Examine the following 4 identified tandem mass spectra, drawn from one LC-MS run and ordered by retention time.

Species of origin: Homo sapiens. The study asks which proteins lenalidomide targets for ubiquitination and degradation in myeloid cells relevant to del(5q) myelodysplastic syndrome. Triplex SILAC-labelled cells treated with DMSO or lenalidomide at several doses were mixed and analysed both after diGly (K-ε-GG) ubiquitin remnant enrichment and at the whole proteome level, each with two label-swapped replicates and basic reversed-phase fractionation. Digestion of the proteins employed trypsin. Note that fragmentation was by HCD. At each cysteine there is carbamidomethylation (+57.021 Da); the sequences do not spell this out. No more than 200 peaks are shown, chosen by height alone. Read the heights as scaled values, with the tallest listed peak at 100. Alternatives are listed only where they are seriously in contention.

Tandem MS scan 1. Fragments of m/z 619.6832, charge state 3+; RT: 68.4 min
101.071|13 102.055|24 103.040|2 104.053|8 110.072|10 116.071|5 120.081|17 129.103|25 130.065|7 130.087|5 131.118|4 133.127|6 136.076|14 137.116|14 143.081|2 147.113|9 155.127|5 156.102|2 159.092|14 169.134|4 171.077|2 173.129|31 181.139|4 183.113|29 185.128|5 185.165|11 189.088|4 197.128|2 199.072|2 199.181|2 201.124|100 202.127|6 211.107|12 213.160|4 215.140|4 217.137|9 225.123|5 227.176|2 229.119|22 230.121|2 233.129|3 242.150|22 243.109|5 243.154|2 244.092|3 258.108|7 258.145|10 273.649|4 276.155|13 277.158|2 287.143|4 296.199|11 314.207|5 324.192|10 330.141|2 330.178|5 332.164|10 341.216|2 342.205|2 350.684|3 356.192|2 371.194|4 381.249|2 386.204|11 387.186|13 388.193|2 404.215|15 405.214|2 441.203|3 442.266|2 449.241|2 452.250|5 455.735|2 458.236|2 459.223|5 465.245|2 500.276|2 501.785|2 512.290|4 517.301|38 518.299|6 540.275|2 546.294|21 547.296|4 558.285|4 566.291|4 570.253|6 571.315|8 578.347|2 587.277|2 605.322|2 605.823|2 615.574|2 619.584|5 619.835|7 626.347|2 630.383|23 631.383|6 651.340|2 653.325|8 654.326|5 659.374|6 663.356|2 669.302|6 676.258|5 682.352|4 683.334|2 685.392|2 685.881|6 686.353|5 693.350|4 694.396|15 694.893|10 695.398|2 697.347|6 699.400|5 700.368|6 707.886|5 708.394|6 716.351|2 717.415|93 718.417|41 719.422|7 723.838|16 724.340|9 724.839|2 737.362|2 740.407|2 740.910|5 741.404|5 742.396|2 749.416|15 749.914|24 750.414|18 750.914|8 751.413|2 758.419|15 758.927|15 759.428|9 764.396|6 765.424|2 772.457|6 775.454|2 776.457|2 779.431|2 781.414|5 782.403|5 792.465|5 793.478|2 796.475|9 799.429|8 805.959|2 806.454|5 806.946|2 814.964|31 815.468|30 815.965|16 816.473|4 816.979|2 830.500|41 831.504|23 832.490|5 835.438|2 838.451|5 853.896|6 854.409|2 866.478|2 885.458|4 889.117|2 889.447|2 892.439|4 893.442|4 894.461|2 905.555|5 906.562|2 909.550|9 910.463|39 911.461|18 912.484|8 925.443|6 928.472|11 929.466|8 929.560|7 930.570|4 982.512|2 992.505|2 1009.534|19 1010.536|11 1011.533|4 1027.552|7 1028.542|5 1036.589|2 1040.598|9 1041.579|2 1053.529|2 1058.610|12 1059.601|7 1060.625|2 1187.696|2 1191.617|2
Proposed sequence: EVIQNSKEVLSLLQEK, 99%
Species: Homo sapiens | Order not shown by the fragments: E1-V2, N5-K7
Interpreted peaks: 101.071: imm. Q | 102.055: a1 | 129.103: y1-H2O | 130.087: y1-NH3 | 147.113: y1 | 185.165: int. VI-CO | 199.181: int. LL-CO | 201.124: a2 | 202.127: a2 isotope | 211.107: b2-H2O | 213.160: int. VI | 227.176: int. LL | 229.119: b2 | 230.121: b2 isotope | 242.150: int. IQ | 243.109: int. QN | 243.154: int. IQ isotope | 258.108: int. QE | 258.145: y2-H2O | 276.155: y2 | 277.158: y2 isotope | 314.207: a3 | 324.192: b3-H2O | 330.141: int. QNS | 330.178: int. NSK | 341.216: int. VIQ | 342.205: b3 | 356.192: int. IQN | 371.194: int. LQE | 386.204: y3-H2O | 387.186: y3-NH3 | 388.193: y3-NH3 isotope | 404.215: y3 | 405.214: y3 isotope | 442.266: int. SLLQ | 452.250: b4-H2O | 455.735: b8-H2O²⁺ | 458.236: int. QNSK | 459.223: int. NSKE | 500.276: y4-NH3 | 517.301: y4 | 518.299: y4 isotope | 566.291: b5-H2O | 605.322: b11-H2O²⁺ | 605.823: b11-NH3²⁺ | 630.383: y5 | 631.383: y5 isotope | 653.325: b6-H2O | 654.326: b6-H2O isotope | 685.392: y12-H2O²⁺ | 685.881: y12-NH3²⁺ | 694.396: y12²⁺ | 694.893: y12²⁺ isotope | 695.398: y12²⁺ 2nd isotope | 699.400: y6-H2O | 717.415: y6 | 718.417: y6 isotope | 719.422: y6 2nd isotope | 749.416: y13-H2O²⁺ | 749.914: y13-NH3²⁺ | 750.414: y13-NH3²⁺ isotope | 750.914: y13-NH3²⁺ 2nd isotope | 751.413: y13-NH3²⁺ 3rd isotope | 758.419: y13²⁺ | 758.927: y13²⁺ isotope | 759.428: y13²⁺ 2nd isotope | 781.414: b7-H2O | 782.403: b7-NH3 | 799.429: b7 | 805.959: y14-H2O²⁺ | 806.454: y14-NH3²⁺ | 814.964: y14²⁺ | 815.468: y14²⁺ isotope | 815.965: y14²⁺ 2nd isotope | 816.473: y14²⁺ 3rd isotope | 830.500: y7 | 831.504: y7 isotope | 910.463: b8-H2O | 911.461: b8-H2O isotope | 928.472: b8 | 929.560: y8 | 930.570: y8 isotope | 1009.534: b9-H2O | 1010.536: b9-H2O isotope | 1011.533: b9-H2O 2nd isotope | 1027.552: b9 | 1040.598: y9-H2O | 1041.579: y9-NH3 | 1058.610: y9

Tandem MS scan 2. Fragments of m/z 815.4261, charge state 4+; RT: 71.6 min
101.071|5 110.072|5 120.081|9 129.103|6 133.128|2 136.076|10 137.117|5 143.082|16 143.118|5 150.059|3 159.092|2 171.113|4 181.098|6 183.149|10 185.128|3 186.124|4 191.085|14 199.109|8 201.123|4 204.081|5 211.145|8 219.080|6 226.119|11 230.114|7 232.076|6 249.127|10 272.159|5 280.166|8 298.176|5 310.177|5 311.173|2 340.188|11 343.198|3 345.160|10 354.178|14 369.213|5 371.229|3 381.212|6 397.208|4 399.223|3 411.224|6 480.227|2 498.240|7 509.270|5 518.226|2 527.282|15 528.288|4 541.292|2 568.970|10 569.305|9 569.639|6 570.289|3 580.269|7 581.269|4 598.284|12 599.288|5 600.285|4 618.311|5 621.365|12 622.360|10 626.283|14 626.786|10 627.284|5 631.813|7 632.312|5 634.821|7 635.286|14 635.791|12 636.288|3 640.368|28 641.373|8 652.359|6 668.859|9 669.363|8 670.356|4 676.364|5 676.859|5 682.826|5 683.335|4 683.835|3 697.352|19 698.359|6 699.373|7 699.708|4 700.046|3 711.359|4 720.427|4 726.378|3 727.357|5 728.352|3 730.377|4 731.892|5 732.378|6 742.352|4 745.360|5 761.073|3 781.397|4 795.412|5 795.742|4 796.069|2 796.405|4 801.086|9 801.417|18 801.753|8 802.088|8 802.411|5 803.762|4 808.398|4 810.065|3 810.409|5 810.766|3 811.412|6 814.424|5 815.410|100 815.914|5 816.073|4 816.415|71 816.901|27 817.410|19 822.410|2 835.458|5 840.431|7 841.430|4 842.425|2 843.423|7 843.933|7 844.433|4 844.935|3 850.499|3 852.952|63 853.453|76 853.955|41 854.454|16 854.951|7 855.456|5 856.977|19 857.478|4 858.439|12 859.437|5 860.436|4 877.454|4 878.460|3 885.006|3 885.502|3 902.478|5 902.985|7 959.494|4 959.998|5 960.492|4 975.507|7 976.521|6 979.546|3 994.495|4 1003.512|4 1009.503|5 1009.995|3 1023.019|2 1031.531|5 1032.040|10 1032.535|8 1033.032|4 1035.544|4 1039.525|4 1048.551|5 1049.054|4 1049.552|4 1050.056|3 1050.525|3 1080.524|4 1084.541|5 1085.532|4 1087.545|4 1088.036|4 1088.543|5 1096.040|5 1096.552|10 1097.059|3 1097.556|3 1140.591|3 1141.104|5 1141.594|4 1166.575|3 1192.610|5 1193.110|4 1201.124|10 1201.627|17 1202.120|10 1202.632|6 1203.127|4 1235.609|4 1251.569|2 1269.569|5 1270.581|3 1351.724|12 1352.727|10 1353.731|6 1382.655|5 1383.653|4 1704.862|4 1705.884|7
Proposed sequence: SMPTVTQIPLEGSNVPQQPQYKDVPITYK, 99%
Species: Homo sapiens | Order not shown by the fragments: S1-M2, P3-Q7, P9-L10, G12-S13, P16-Q18, P19-K22, P25-I26, Y28-K29
Interpreted peaks: 101.071: imm. Q | 129.103: y1-H2O | 136.076: imm. Y | 191.085: a2 | 219.080: b2 | 280.166: int. PTV-H2O | 298.176: int. PTV | 310.177: y2 | 311.173: int. NVP | 340.188: int. PLE | 343.198: int. TQI | 354.178: int. PQQ | 397.208: int. PLEG | 399.223: int. PTVT | 411.224: y3 | 498.240: b5-H2O | 527.282: int. PTVTQ | 528.288: int. PTVTQ isotope | 568.970: y14³⁺ | 569.305: y14³⁺ isotope | 569.639: y14³⁺ 2nd isotope | 598.284: int. PLEGSN | 599.288: int. PLEGSN isotope | 621.365: y5 | 640.368: int. PTVTQI | 641.373: int. PTVTQI isotope | 676.364: y11²⁺ | 676.859: y11²⁺ isotope | 720.427: y6 | 731.892: y12-NH3²⁺ | 742.352: int. PQQPQY | 745.360: b7 | 795.412: y13-H2O²⁺ | 801.086: y21³⁺ | 801.417: y21³⁺ isotope | 801.753: y21³⁺ 2nd isotope | 802.088: y21³⁺ 3rd isotope | 835.458: y7 | 840.431: b8-H2O | 841.430: b8-H2O isotope | 852.952: y14²⁺ | 853.453: y14²⁺ isotope | 853.955: y14²⁺ 2nd isotope | 854.454: y14²⁺ 3rd isotope | 858.439: b8 | 859.437: b8 isotope | 860.436: b8 2nd isotope | 902.478: y15²⁺ | 902.985: y15²⁺ isotope | 959.494: y16²⁺ | 959.998: y16²⁺ isotope | 960.492: y16²⁺ 2nd isotope | 994.495: y17-NH3²⁺ | 1023.019: y18-NH3²⁺ | 1031.531: y18²⁺ | 1032.040: y18²⁺ isotope | 1032.535: y18²⁺ 2nd isotope | 1033.032: y18²⁺ 3rd isotope | 1087.545: y19-NH3²⁺ | 1096.040: y19²⁺ | 1192.610: y21-NH3²⁺ | 1193.110: y21-NH3²⁺ isotope | 1201.124: y21²⁺ | 1201.627: y21²⁺ isotope | 1202.120: y21²⁺ 2nd isotope | 1202.632: y21²⁺ 3rd isotope | 1351.724: y11 | 1352.727: y11 isotope | 1353.731: y11 2nd isotope

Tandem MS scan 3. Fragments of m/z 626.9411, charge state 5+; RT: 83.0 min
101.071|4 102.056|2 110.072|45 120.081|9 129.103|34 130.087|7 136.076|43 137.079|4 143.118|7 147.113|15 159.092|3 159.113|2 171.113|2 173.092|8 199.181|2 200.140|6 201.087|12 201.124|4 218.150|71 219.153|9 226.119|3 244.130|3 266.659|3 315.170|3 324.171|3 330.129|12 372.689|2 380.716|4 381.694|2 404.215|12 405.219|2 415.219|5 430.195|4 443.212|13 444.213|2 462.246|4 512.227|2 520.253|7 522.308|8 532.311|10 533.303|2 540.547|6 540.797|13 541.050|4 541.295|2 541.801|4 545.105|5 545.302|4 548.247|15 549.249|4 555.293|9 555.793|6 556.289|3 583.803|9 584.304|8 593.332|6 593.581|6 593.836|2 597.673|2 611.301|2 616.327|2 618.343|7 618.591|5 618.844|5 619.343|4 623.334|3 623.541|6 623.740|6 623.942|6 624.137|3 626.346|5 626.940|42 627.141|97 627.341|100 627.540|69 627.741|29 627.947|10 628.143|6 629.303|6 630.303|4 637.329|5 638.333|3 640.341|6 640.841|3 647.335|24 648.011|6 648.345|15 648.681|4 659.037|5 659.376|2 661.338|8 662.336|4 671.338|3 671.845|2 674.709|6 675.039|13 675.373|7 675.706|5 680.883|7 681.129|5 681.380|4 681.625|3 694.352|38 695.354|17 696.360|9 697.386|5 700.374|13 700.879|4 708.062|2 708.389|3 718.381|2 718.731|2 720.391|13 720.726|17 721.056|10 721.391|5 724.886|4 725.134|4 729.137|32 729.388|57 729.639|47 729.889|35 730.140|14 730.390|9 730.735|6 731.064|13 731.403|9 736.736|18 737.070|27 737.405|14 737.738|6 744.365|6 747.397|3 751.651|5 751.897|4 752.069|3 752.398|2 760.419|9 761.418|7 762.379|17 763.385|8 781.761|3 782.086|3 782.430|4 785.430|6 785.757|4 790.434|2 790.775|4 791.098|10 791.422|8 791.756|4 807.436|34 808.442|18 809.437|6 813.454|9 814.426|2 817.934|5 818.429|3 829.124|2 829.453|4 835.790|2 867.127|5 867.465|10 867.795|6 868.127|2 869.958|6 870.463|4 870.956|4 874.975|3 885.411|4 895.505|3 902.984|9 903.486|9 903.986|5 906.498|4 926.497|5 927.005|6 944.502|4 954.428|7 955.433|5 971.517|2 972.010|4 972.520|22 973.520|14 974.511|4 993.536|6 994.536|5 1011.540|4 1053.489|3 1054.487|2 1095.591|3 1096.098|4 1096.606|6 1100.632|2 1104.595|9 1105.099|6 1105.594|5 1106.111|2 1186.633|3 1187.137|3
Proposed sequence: [Gln->pyro-Glu]-QGELHLTPLHGILQLRPSFSYLDKADAK, 99%
Species: Homo sapiens | Order not shown by the fragments: Q1-G2, E3-H5, P8-L9, Q14-L15, P17-S20, A25-D26
Interpreted peaks: 101.071: imm. Q | 102.056: imm. E | 110.072: imm. H | 120.081: imm. F | 129.103: y1-H2O | 130.087: y1-NH3 | 136.076: imm. Y | 137.079: imm. Y isotope | 143.118: int. GI-CO | 147.113: y1 | 171.113: int. GI | 200.140: y2-H2O | 201.124: y2-NH3 | 218.150: y2 | 219.153: y2 isotope | 244.130: int. DK | 266.659: y5²⁺ | 315.170: y3-H2O | 324.171: y6²⁺ | 372.689: b7-H2O²⁺ | 380.716: y7²⁺ | 381.694: b7²⁺ | 404.215: y4 | 405.219: y4 isotope | 430.195: int. DKAD | 462.246: y8²⁺ | 520.253: a5 | 532.311: y5 | 545.302: b15³⁺ | 548.247: b5 | 549.249: b5 isotope | 555.293: b10²⁺ | 555.793: b10²⁺ isotope | 583.803: b11²⁺ | 584.304: b11²⁺ isotope | 593.332: y26⁵⁺ | 623.334: prec-H2O⁵⁺ | 623.541: prec-NH3⁵⁺ | 623.740: prec-NH3⁵⁺ isotope | 623.942: prec-NH3⁵⁺ 2nd isotope | 624.137: prec-NH3⁵⁺ 3rd isotope | 626.940: prec⁵⁺ | 627.141: prec⁵⁺ isotope | 627.341: prec⁵⁺ 2nd isotope | 627.540: prec⁵⁺ 3rd isotope | 640.341: b12²⁺ | 640.841: b12²⁺ isotope | 647.335: y6 | 648.345: y6 isotope | 661.338: b6 | 662.336: b6 isotope | 671.338: y12²⁺ | 671.845: y12²⁺ isotope | 674.709: y18³⁺ | 675.039: y18³⁺ isotope | 675.373: y18³⁺ 2nd isotope | 675.706: y18³⁺ 3rd isotope | 720.391: y19³⁺ | 720.726: y19³⁺ isotope | 721.056: y19³⁺ 2nd isotope | 721.391: y19³⁺ 3rd isotope | 736.736: b20³⁺ | 737.070: b20³⁺ isotope | 737.405: b20³⁺ 2nd isotope | 737.738: b20³⁺ 3rd isotope | 744.365: b7-H2O | 751.897: b14-H2O²⁺ | 752.398: b14-H2O²⁺ isotope | 760.419: y7 | 761.418: y7 isotope | 762.379: b7 | 763.385: b7 isotope | 790.434: y21³⁺ | 790.775: y21³⁺ isotope | 791.098: b21³⁺ | 867.127: b23³⁺ | 867.465: b23³⁺ isotope | 867.795: b23³⁺ 2nd isotope | 868.127: b23³⁺ 3rd isotope | 869.958: y15²⁺ | 870.463: y15²⁺ isotope | 895.505: b16²⁺ | 926.497: y16²⁺ | 927.005: y16²⁺ isotope | 972.520: b9 | 973.520: b9 isotope | 1011.540: y18²⁺ | 1095.591: b20-H2O²⁺ | 1096.098: b20-H2O²⁺ isotope | 1096.606: b20-H2O²⁺ 2nd isotope | 1104.595: b20²⁺ | 1105.099: b20²⁺ isotope | 1105.594: b20²⁺ 2nd isotope

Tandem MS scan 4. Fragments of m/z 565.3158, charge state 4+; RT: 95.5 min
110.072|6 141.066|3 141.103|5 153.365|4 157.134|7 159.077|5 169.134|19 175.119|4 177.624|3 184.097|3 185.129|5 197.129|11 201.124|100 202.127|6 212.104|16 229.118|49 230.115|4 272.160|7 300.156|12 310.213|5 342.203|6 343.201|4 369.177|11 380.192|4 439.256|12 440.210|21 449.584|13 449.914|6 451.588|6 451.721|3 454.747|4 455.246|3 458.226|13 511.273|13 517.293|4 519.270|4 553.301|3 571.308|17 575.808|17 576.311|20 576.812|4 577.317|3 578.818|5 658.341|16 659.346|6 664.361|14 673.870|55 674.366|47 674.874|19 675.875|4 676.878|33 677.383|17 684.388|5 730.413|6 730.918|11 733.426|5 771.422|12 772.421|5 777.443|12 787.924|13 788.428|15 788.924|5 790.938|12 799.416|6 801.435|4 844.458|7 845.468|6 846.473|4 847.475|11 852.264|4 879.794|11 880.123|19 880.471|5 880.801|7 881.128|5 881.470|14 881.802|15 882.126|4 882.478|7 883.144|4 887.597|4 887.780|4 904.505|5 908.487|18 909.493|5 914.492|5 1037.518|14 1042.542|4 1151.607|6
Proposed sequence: DLASAILDLPVLEHLFAQHR, 99%
Species: Homo sapiens | Order not shown by the fragments: D1-L2, S4-A5, P10-V11, A17-H19
Interpreted peaks: 110.072: imm. H | 141.066: int. AS-H2O | 157.134: int. LA-CO | 159.077: int. AS | 169.134: int. PV-CO | 175.119: y1 | 185.129: int. LA | 197.129: int. PV | 201.124: a2 | 202.127: a2 isotope | 212.104: int. ASA-H2O | 229.118: b2 | 230.115: int. ASA | 272.160: a3 | 300.156: b3 | 310.213: int. LPV | 342.203: int. ILD | 369.177: b4-H2O | 380.192: int. LEH | 439.256: int. LDLP | 440.210: b5-H2O | 449.584: y11³⁺ | 449.914: y11³⁺ isotope | 454.747: y7²⁺ | 455.246: y7²⁺ isotope | 458.226: b5 | 511.273: y4 | 519.270: y8²⁺ | 553.301: b6-H2O | 571.308: b6 | 575.808: y9²⁺ | 576.311: int. PVLEH | 577.317: int. PVLEH isotope | 658.341: y5 | 659.346: y5 isotope | 673.870: y11²⁺ | 674.366: y11²⁺ isotope | 674.874: y11²⁺ 2nd isotope | 684.388: b7 | 730.413: y12²⁺ | 771.422: y6 | 772.421: y6 isotope | 787.924: y13²⁺ | 788.428: y13²⁺ isotope | 788.924: y13²⁺ 2nd isotope | 799.416: b8 | 844.458: y14²⁺ | 908.487: y7 | 909.493: y7 isotope | 1037.518: y8 | 1042.542: b19²⁺